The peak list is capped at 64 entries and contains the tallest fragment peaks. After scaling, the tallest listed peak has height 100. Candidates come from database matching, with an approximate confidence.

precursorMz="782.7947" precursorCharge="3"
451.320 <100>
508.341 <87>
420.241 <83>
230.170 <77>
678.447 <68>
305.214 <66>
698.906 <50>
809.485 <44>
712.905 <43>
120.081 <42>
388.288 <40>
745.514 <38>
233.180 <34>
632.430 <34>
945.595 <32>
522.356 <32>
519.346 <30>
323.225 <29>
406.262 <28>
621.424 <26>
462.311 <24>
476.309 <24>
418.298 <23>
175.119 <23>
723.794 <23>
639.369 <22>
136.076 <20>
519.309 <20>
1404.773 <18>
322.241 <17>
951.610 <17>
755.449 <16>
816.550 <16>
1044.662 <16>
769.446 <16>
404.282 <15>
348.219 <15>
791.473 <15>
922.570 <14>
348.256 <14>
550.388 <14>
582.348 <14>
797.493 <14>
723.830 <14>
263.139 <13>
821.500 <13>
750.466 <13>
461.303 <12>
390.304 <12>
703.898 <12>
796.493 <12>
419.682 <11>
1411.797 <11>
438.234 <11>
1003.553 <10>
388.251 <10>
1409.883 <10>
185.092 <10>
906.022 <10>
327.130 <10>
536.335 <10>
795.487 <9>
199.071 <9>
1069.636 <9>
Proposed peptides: {"[TMTpro]-DVK[TMTpro]PDNFLMGLGK[TMTpro]": 0.99}
Modified residues: a TMTpro tag on the N-terminus, a TMTpro tag on K3 and a TMTpro tag on K13 | Formula: C88[13C]21H179N19[15N]6O28S | Theoretical neutral mass: 2345.3599 Da | Intensity explained: 45% | Measured neutral mass: 2345.362 Da
Fragment annotation: 451.320 is y1+, 508.341 is y2+, 621.424 is y3+, 678.447 is y4+, 809.485 is y5+, 922.570 is y6+, 1069.636 is y7+, 420.241 is b1+, 519.309 is b2+, 951.610 is b3+, 476.309 is b3++, 582.348 is b5++, 639.369 is b6++, 712.905 is b7++, 769.446 is b8++, 906.022 is y11-NH3++, 703.898 is b7-H2O++, 327.130 is int(PDN), 120.081 is F immonium, 305.214 is cleaved tag

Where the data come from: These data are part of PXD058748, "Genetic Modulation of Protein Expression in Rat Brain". Organism of origin: Rattus norvegicus. Proteins were proteolysed with trypsin. Tandem mass spectra were obtained on Orbitrap Fusion by means of HCD fragmentation.